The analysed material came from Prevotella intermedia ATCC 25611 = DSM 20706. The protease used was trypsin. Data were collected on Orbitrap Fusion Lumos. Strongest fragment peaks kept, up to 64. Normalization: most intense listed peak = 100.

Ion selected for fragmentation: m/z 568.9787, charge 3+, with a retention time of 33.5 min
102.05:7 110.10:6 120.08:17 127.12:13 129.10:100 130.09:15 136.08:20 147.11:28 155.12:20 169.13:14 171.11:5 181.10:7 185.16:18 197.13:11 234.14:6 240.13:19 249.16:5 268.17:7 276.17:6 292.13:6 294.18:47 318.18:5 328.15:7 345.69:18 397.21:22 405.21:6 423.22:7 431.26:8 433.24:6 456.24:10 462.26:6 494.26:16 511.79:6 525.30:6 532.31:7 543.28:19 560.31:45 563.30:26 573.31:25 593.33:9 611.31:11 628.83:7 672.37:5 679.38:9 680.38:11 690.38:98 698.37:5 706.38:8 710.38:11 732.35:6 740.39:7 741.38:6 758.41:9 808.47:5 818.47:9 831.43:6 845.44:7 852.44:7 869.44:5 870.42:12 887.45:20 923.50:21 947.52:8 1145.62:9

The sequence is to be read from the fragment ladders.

The 3+ precursor at m/z 568.9787 corresponds to a neutral mass of 1703.914 Da.

y-ion series, C-terminus onward, starting at 19.018 (water plus a proton):
y1 147.11: +128.09 = K
y2 294.18: +147.07 = F
y3 423.22: +129.04 = E
y4 494.26: +71.04 = A
y5 593.33: +99.07 = V
y6 690.38: +97.05 = P
y7 818.47: +128.09 = K
y8 947.52: +129.05 = E
y10 1145.62: +198.10 = a gap that could be P + T
From the final y ion to the full peptide (MH+): 559.30 = a stretch that the mass alone does not identify

b series, read from the N-terminus, starting from a proton (1.007):
b1 155.12: +154.11 = K with the terminal +26.02
b2 318.18: +163.06 = Y
b3 431.26: +113.08 = L/I
b4 560.31: +129.05 = E
b6 758.41: +198.10 = a gap that could be P + T
b7 887.45: +129.04 = E

These steps get as far as [Delta:H(2)C(2)]-KYLE<gap 198.10>EKPVAEFK, leaving the gaps open. Any L could be I.

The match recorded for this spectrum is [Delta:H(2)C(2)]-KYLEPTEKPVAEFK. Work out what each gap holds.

198.10 Da is PT, whose residues add up to 198.100.
Calculated mass 1703.913 Da; observed 1703.914 Da.

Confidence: highly likely, 90%
Assignments: [(102.05, "imm(E)"), (120.08, "imm(F)"), (127.12, "a1"), (129.10, "y1-H2O"), (130.09, "y1-NH3"), (136.08, "imm(Y)"), (147.11, "y1"), (155.12, "b1"), (169.13, "internal PV-CO"), (171.11, "internal VA"), (197.13, "internal PV"), (268.17, "internal PVA"), (276.17, "y2-H2O"), (294.18, "y2"), (318.18, "b2"), (328.15, "internal EPT"), (345.69, "y6 2+"), (397.21, "internal PVAE"), (405.21, "y3-H2O"), (423.22, "y3"), (431.26, "b3"), (456.24, "internal PTEK"), (494.26, "y4"), (532.31, "a4"), (543.28, "b4-NH3"), (560.31, "b4"), (563.30, "precursor-NH3 3+"), (573.31, "y10 2+"), (593.33, "y5"), (628.83, "y11-H2O 2+"), (672.37, "y6-H2O"), (690.38, "y6"), (706.38, "b12 2+"), (740.39, "b6-H2O"), (741.38, "b6-NH3"), (758.41, "b6"), (818.47, "y7"), (869.44, "b7-H2O"), (870.42, "b7-NH3"), (887.45, "b7"), (947.52, "y8"), (1145.62, "y10")]